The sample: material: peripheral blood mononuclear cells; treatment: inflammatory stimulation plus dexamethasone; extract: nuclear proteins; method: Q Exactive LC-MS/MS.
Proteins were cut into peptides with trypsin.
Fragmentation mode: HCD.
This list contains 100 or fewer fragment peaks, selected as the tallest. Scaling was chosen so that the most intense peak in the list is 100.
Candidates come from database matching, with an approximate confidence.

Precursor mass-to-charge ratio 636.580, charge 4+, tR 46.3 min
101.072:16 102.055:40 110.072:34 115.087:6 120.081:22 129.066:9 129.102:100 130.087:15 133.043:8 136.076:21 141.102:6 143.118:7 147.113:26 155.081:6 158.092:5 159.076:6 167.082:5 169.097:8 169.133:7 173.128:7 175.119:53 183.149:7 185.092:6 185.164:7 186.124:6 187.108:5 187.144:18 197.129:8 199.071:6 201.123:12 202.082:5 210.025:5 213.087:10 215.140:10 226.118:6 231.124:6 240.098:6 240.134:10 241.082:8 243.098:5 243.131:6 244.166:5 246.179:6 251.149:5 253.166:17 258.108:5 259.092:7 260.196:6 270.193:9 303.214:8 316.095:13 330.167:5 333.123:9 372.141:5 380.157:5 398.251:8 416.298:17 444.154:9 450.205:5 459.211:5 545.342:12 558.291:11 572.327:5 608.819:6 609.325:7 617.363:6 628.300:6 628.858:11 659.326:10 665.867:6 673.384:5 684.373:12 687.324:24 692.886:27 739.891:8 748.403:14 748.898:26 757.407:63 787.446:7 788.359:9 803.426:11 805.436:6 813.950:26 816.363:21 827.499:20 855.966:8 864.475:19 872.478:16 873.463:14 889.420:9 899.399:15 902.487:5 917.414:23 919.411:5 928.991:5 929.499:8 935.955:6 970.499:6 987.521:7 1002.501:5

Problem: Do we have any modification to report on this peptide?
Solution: Yes - carbamidomethylation on C4.

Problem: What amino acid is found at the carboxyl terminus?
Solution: R, that is, arginine.

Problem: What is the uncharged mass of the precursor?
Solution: Neutral mass: 2542.291 Da; formula: (m/z − 1.00728) × 4.

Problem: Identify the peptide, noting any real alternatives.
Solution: LRQC[Carbamidomethyl]EETIEQLRAENQELKR [99%]

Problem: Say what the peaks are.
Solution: 175.119 -> y1; 303.214 -> y2; 416.298 -> y3; 545.342 -> y4; 787.446 -> y6; 987.521 -> y8; 628.858 -> y10^2; 692.886 -> y11^2; 757.407 -> y12^2; 813.950 -> y13^2; 864.475 -> y14^2; 928.991 -> y15^2; 270.193 -> b2; 398.251 -> b3; 687.324 -> b5; 816.363 -> b6; 917.414 -> b7; 459.211 -> b7^2; 935.955 -> b15^2; 158.092 -> y1-NH3; 970.499 -> y8-NH3; 684.373 -> y11-NH3^2; 748.403 -> y12-H2O^2; 748.898 -> y12-NH3^2; 805.436 -> y13-NH3^2; 855.966 -> y14-NH3^2; 253.166 -> b2-NH3; 899.399 -> b7-H2O; 450.205 -> b7-H2O^2; 659.326 -> a5; 889.420 -> a7; 101.072 -> immonium Q; 102.055 -> immonium E; 133.043 -> immonium C(cam); 929.499 -> y15^2 iso1